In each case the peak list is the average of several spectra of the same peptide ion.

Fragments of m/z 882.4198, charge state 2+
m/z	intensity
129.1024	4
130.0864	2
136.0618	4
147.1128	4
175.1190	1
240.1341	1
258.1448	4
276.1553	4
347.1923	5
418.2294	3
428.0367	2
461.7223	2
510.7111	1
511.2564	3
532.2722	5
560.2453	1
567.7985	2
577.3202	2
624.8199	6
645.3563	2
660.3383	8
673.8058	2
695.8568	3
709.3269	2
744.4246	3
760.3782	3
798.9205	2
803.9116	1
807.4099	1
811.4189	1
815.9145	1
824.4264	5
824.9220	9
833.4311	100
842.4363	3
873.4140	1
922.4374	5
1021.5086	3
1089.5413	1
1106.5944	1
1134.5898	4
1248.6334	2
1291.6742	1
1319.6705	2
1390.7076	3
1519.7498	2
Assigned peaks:
147.1128	y1 +K
276.1553	y2 +E
347.1923	y3 +A
418.2294	y4 +A
532.2722	y5 +N
645.3563	y6 +I
744.4246	y7 +V
1089.5413	y10 +TED
798.9205	y14++
510.7111	b8++
560.2453	b9++ +V
673.8058	b11++ +IN
709.3269	b12++ +A
129.1024	y1-H2O
130.0864	y1-NH3
258.1448	y2-H2O
577.3202	b5-H3PO4
807.4099	b7-H3PO4
922.4374	b8-H3PO4
461.7223	b8-H3PO4++
1021.5086	b9-H3PO4
511.2564	b9-H3PO4++
1134.5898	b10-H3PO4
567.7985	b10-H3PO4++
1248.6334	b11-H3PO4
624.8199	b11-H3PO4++
1319.6705	b12-H3PO4
660.3383	b12-H3PO4++
1390.7076	b13-H3PO4
695.8568	b13-H3PO4++
1519.7498	b14-H3PO4
760.3782	b14-H3PO4++
833.4311	p-H3PO4++
873.4140	p-H2O++
Matches:
- S(ph)RTHLTEDVINAAEK	75%
- SRT(ph)HLTEDVINAAEK	25%
Localization is not certain.
Protein match: D-3-phosphoglycerate dehydrogenase (serA, P0A9T0); Position in protein: 61-75

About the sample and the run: The sample is from Escherichia coli. Note that fragmentation was by HCD.